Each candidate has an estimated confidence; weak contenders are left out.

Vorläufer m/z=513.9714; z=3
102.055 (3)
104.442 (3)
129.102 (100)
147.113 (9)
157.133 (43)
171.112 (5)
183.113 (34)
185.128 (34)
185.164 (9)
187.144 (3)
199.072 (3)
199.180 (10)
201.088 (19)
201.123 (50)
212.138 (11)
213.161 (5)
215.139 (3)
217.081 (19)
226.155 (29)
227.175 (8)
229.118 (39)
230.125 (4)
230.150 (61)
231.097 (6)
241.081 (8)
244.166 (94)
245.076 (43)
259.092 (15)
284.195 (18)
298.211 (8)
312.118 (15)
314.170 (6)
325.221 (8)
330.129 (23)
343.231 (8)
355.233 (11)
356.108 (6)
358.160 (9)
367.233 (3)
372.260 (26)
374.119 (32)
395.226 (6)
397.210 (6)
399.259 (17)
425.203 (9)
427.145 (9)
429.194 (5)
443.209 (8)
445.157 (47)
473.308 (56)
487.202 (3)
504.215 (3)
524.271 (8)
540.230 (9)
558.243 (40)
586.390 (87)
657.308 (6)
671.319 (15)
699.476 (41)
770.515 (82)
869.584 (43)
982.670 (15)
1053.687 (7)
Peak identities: immonium E (102.06), y1-H2O (129.10), y1 (147.11), int(AL-CO) (157.13), int(VA) (171.11), int(AL) (185.13), int(LV-CO) (185.16), int(LT-CO) (187.14), int(IL-CO) (199.18), int(EA) (201.09), a2 (201.12), int(TK-H2O) (212.14), int(LV) (213.16), int(LT) (215.14), int(DE-CO) (217.08), y2-H2O (226.16), int(IL) (227.18), b2 (229.12), int(TK) (230.15), int(EE-CO) (231.10), int(EE-H2O) (241.08), y2 (244.17), int(DE) (245.08), int(EE) (259.09), int(ALV) (284.20), int(AIL) (298.21), int(EEA-H2O) (312.12), int(EAL) (314.17), int(LTK-H2O) (325.22), int(EEA) (330.13), int(LTK) (343.23), y3-NH3 (355.23), int(DEE-H2O) (356.11), b3 (358.16), y3 (372.26), int(DEE) (374.12), int(AILT) (399.26), int(DEEA) (445.16), y4 (473.31), b4 (487.20), b5-H2O (540.23), b5 (558.24), y5 (586.39), b6 (671.32), y6 (699.48), y7 (770.52), y8 (869.58), y9 (982.67)
Rank 1: LDEEALVAILTKPK
Reliability: 99%
Close rivals: n/a
Modifications: none; Molecular formula: C70H122N16O22; Monoisotopic mass: 1538.8920 Da; Intensity explained: 92%; Bonds covered: 12 of 13; Protein: ATP-dependent Clp protease ATP-binding subunit ClpX (clpX, P50866); Residues: 311-324; Organism: Bacillus subtilis; Order not shown by the fragments: L1-D2

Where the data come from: Derived from Bacillus subtilis subsp. subtilis str. 168. Sample details: strain: 168. Enzyme: trypsin. Tandem mass spectra were obtained on Q Exactive.